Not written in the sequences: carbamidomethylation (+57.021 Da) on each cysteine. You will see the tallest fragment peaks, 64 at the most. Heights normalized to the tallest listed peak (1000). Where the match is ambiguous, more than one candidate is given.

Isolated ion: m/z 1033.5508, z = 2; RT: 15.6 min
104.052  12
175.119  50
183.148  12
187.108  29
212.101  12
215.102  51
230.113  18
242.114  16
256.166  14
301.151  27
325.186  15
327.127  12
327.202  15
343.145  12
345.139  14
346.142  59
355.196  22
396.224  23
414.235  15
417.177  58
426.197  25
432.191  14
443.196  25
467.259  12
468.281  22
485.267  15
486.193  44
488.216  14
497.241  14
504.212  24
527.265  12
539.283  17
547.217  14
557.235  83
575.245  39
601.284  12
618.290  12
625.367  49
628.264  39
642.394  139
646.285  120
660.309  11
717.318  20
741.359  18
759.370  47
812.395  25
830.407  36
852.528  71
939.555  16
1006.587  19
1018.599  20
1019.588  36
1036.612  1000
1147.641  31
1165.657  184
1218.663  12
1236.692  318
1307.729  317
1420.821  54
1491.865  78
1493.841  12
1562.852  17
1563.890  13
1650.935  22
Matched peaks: 175.119 = y1 +R, 642.394 = y6, 852.528 = y8 +PL, 939.555 = y9 +S, 1036.612 = y10 +P, 1165.657 = y11 +E, 1236.692 = y12 +A, 1307.729 = y13 +A, 1420.821 = y14 +L, 215.102 = b2 +DV, 346.142 = b3 +M, 417.177 = b4 +A, 504.212 = b5 +S, 575.245 = b6 +A, 646.285 = b7 +A, 759.370 = b8 +L, 830.407 = b9 +A, 625.367 = y6-NH3, 1018.599 = y10-H2O, 1019.588 = y10-NH3, 1147.641 = y11-H2O, 557.235 = b6-H2O, 741.359 = b8-H2O, 812.395 = b9-H2O, 187.108 = a2, 618.290 = a7, 212.101 = int(ASA-H2O), 230.113 = int(ASA), 242.114 = int(PGS), 256.166 = int(AAL), 301.151 = int(ASAA), 327.202 = int(AALA), 355.196 = int(LPGS), 468.281 = int(PGSLI), 104.052 = immonium M
Sequence: DVMASAALAAEPSPLPGSLIR [0.99]
Mods: none | Mass error: -0.4 ppm | Precursor neutral mass: 2065.087 Da

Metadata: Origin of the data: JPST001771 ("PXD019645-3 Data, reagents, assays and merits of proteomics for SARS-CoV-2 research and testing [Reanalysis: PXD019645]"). Sample conditions: material: cells. Proteins were digested with trypsin. MS/MS acquired on Orbitrap Fusion Lumos.